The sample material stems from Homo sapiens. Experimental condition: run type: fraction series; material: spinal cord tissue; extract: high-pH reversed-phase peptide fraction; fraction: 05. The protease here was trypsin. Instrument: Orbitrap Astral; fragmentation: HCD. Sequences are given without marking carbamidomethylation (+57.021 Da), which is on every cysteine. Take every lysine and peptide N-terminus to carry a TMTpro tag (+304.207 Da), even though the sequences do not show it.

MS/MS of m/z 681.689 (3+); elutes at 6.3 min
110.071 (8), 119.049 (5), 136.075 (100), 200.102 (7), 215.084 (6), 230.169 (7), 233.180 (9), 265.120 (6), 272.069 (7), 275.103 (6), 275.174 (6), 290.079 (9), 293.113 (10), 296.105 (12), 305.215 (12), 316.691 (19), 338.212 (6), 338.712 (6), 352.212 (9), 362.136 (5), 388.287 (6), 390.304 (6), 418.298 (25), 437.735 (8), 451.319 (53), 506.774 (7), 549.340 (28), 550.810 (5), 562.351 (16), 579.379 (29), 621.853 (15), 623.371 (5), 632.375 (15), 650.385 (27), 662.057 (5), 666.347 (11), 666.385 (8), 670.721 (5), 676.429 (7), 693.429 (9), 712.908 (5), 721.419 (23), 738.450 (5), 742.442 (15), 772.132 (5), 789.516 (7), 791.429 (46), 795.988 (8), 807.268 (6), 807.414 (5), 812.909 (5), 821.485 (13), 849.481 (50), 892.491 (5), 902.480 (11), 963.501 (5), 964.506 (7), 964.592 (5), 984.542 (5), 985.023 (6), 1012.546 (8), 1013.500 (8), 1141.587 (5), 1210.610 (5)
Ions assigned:
- 136.075: immonium Y
- 200.102: int. AQ
- 265.120: int. YE-28
- 272.069: int. EC-18
- 275.103: int. YE-18
- 290.079: int. EC
- 293.113: int. YE
- 305.215: intact tag
- 390.304: a(1)
- 418.298: b(1)
- 451.319: y(1)
- 549.340: b(2)
- 562.351: y(2)-17
- 579.379: y(2)
- 632.375: b(3)-18
- 650.385: b(3)
- 693.429: a(4)
- 721.419: b(4)
- 742.442: y(3)
- 821.485: a(5)
- 849.481: b(5)
- 902.480: y(4)
- 1012.546: b(6)
- 1013.500: y(5)-18
- 1141.587: b(7)
Call: IMTAQYECYQK
Conf.: confident
Elemental formula: C78[13C]14H145N17[15N]4O26S2; Backbone bonds with an ion: 10 of 10; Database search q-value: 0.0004; Source protein: Calcitonin gene-related peptide type 1 receptor (CALCRL, Q16602); Position in protein: 41-51; Measured neutral mass: 2042.045 Da; Order taken from the database: none